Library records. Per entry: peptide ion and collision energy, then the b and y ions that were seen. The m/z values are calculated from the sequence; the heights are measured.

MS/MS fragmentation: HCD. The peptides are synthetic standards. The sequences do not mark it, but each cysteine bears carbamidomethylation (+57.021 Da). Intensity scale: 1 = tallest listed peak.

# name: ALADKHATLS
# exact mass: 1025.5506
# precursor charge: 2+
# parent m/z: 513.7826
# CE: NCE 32
m/z	intensité	attribution
106.0499	0.08	y1+
110.0706	0.14	H immonium
185.1284	1.00	b2+
219.1339	0.30	y2+
256.1656	0.09	b3+
318.6768	0.06	b6++
328.6899	0.03	y6++
354.1954	0.13	b7++
371.1925	0.05	b4+
386.2034	0.04	y7++
404.7192	0.40	b8++
421.7220	0.27	y8++
461.2613	0.13	b9++
478.2640	0.24	y9++
528.2776	0.18	y5+
636.3464	0.09	b6+
656.3726	0.21	y6+
707.3835	0.20	b7+
771.3995	0.22	y7+
808.4312	0.37	b8+
842.4366	0.93	y8+
955.5208	0.06	y9+
//

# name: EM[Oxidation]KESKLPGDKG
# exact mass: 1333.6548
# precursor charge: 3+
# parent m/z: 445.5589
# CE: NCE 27
m/z	intensité	attribution
204.1343	0.05	y2+
237.1214	0.53	y5++
277.0853	0.02	b2+
293.6634	0.09	y6++
319.1612	0.03	y3+
375.1786	0.01	b6++
376.1827	0.08	y4+
401.2269	0.07	y8++
431.7206	0.07	b7++
465.7482	0.02	y9++
473.2354	1.00	y5+
529.7957	0.09	y10++
534.2228	0.03	b4+
566.2712	0.01	b10++
586.3195	0.09	y6+
749.3498	0.04	b6+
862.4339	0.03	b7+
//

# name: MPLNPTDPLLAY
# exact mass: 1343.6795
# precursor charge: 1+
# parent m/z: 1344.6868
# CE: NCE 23
m/z	intensité	attribution
456.2275	0.05	b4+
553.2803	0.01	b5+
576.3392	0.14	y5+
654.3279	0.07	b6+
691.3661	0.02	y6+
769.3549	1.00	b7+
889.4666	0.32	y8+
979.4918	0.18	b9+
1003.5095	0.13	y9+
1092.5758	0.47	b10+
1116.5935	0.02	y10+
1163.6129	0.59	b11+
1213.6464	0.03	y11+
//

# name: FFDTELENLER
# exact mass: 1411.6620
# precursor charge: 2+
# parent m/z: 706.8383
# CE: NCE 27
m/z	intensité	attribution
175.1190	0.06	y1+
295.1441	0.27	b2+
304.1616	0.07	y2+
410.1711	0.23	b3+
417.2456	0.04	y3+
502.2564	0.01	y8++
511.2187	0.07	b4+
531.2885	0.16	y4+
633.3041	0.03	y10++
640.2613	0.06	b5+
660.3311	0.31	y5+
753.3454	0.03	b6+
773.4152	0.46	y6+
882.3880	0.01	b7+
902.4578	0.27	y7+
1003.5055	0.36	y8+
1109.5150	0.02	b9+
1118.5323	1.00	y9+
1265.6008	0.11	y10+
//

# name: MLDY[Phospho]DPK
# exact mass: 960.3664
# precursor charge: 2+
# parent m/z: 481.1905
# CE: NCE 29
m/z	intensité	attribution
147.1128	0.13	y1+
244.1656	1.00	y2+
245.1318	0.09	b2+
360.1588	0.05	b3+
602.2222	0.18	y4+
717.2491	0.47	y5+
718.2154	0.17	b5+
830.3332	0.32	y6+
//

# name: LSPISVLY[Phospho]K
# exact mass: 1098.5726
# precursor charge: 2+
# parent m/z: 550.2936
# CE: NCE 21
m/z	intensité	attribution
201.1234	0.08	b2+
411.2602	0.01	b4+
450.2355	1.00	y7++
493.7516	0.05	y8++
503.2265	0.01	y3+
602.2949	0.01	y4+
689.3270	0.06	y5+
802.4110	0.01	y6+
899.4638	0.12	y7+
986.4958	0.01	y8+
//